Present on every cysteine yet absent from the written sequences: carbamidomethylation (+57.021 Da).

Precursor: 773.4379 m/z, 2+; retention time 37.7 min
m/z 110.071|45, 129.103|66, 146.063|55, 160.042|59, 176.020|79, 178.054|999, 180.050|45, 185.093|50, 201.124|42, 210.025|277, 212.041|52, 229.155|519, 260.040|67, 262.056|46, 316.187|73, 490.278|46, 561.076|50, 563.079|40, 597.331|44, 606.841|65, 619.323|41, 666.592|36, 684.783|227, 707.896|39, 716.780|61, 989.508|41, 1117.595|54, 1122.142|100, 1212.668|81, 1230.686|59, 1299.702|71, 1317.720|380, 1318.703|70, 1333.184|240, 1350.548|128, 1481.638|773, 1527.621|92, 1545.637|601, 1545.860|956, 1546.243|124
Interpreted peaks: 110.071: immonium H, 229.155: y(2), 316.187: y(3), 490.278: b(4), 597.331: y(10) 2+, 606.841: b(10)-H2O 2+, 619.323: b(5), 707.896: b(12) 2+, 989.508: b(8), 1117.595: b(9), 1212.668: b(10)-H2O, 1230.686: b(10), 1299.702: b(11)-H2O, 1317.720: b(11), 1545.860: parent
Candidate: (-17.03)-QKLHELQEKLSPL, probability 0.99
Modifications: cyclisation to pyroglutamate on the N-terminus
Chemical formula: C70H116N18O21
Monoisotopic mass: 1544.8562 Da
Mass error: +3.2 ppm
Cleavages seen: 8 of 12
Protein: Apolipoprotein A-I (APOA1, P02647)
Organism: Homo sapiens
Measured neutral mass: 1544.861 Da
Residues whose order the peaks leave open: Q1-L3, L6-E8

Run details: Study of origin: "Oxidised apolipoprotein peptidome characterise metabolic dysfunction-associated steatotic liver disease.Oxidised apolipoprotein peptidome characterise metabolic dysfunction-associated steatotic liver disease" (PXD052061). The sample under study is from Homo sapiens. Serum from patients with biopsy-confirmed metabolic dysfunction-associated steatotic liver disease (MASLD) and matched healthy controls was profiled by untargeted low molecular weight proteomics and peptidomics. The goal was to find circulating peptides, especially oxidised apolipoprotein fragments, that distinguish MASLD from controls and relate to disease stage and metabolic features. Sample conditions: material: serum. Proteolytic digestion was not part of the sample preparation. Instrument for these spectra: Q Exactive.